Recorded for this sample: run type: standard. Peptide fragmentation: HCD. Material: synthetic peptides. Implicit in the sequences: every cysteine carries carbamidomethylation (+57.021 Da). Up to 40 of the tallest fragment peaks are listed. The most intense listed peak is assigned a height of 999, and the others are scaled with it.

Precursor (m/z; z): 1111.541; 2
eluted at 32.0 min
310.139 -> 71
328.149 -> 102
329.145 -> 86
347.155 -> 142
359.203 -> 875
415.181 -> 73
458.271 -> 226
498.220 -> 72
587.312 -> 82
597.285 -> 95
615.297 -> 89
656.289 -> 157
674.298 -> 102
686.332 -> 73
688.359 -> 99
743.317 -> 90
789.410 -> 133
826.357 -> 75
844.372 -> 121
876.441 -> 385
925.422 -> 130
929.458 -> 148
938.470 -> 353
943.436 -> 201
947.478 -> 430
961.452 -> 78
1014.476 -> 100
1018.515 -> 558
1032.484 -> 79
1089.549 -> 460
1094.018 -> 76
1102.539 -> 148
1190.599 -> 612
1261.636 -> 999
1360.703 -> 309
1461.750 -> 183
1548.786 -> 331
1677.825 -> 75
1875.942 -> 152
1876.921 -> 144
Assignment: TSGTPTESTVATAAASTTEVPSR
Confidence in the match: high, 99%
Modified residues: none
Elemental formula: C90H152N26O39
Calculated mass: 2221.0710 Da
Share of listed intensity explained: 92%
Matched peaks: y3 359.20, y4 458.27, y5 587.31, y6 688.36, y7 789.41, y8 876.44, y9 947.48, y10 1018.52, y11 1089.55, y12 1190.60, y13 1261.64, y14 1360.70, y15 1461.75, y16 1548.79, y17 1677.83, y19 1875.94, y19++ 938.47, b4 347.16, b7 674.30, b10 961.45, b11 1032.48, y9-H2O 929.46, b4-H2O 329.15, b7-H2O 656.29, b8-H2O 743.32, b9-H2O 844.37, b10-H2O 943.44, b11-H2O 1014.48, prec-H2O++ 1102.54, internal-PTE-H2O 310.14, internal-PTE 328.15, internal-PTES 415.18, internal-PTESTV 615.30